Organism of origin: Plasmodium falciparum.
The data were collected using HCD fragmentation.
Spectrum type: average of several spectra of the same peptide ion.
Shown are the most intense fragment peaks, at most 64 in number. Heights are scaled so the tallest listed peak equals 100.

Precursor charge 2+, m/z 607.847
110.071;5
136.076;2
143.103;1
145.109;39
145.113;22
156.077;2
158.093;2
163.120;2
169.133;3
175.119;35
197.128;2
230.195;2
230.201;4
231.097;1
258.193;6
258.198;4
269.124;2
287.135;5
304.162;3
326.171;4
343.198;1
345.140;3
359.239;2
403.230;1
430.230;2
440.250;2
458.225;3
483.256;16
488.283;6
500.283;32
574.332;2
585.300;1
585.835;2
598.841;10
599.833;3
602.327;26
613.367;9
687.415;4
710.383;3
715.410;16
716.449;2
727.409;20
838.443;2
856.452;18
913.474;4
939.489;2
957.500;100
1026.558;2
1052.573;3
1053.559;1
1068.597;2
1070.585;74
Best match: [iTRAQ4plex]-ITENIPVER 99%
Modified residues: an iTRAQ 4-plex tag on the N-terminus | Formula: C50[13C]3H91N14[15N]O17 | Calculated monoisotopic mass: 1213.6788 Da | Intensity explained: 73% | Bonds covered: 8 of 8 | Order taken from the database: none
Ion assignments: 145.109 is cleaved tag; 158.093 is y1-NH3; 169.133 is int(PV-CO); 175.119 is y1; 197.128 is int(PV); 230.201 is a1; 231.097 is int(TE); 258.193 is b1; 287.135 is y2-NH3; 304.162 is y2; 326.171 is int(PVE); 345.140 is int(TEN); 359.239 is b2; 403.230 is y3; 458.225 is int(TENI); 483.256 is y4-NH3; 488.283 is b3; 500.283 is y4; 574.332 is a4; 585.300 is b4-NH3; 598.841 is prec-H2O²⁺; 602.327 is b4; 613.367 is y5; 687.415 is a5; 710.383 is y6-NH3; 715.410 is b5; 727.409 is y6; 838.443 is y7-H2O; 856.452 is y7; 939.489 is y8-H2O; 957.500 is y8